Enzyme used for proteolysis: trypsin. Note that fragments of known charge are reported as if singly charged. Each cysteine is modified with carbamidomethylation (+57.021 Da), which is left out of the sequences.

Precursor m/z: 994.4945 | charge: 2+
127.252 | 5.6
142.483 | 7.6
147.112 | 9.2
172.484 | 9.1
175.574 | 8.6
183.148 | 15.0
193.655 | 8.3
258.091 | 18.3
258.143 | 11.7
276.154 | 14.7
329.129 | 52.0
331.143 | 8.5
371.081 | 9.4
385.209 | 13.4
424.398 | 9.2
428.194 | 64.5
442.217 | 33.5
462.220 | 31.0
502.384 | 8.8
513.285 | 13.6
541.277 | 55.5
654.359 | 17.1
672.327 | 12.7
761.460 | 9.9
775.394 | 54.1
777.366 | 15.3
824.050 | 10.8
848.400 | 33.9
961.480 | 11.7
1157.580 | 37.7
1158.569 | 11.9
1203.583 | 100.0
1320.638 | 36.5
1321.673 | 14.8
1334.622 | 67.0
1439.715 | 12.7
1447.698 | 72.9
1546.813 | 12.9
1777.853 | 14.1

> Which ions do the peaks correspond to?
147.112 → y1 +K
276.154 → y2 +E
462.220 → y4 +AD
777.366 → y7 +SEV
848.400 → y8 +A
961.480 → y9 +I
1203.583 → y12 +GAN
1334.622 → y13 +M
1447.698 → y14 +L
1777.853 → y17 +CAV
442.217 → b4
541.277 → b5 +V
654.359 → b6 +L
258.143 → y2-H2O
672.327 → y6-H2O
183.148 → a2
513.285 → a5
258.091 → PC internal
329.129 → PCA internal
331.143 → CAV internal
428.194 → PCAV internal

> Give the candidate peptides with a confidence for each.
IPCAVLMGANIASEVADEK
Confidence in the match: 99%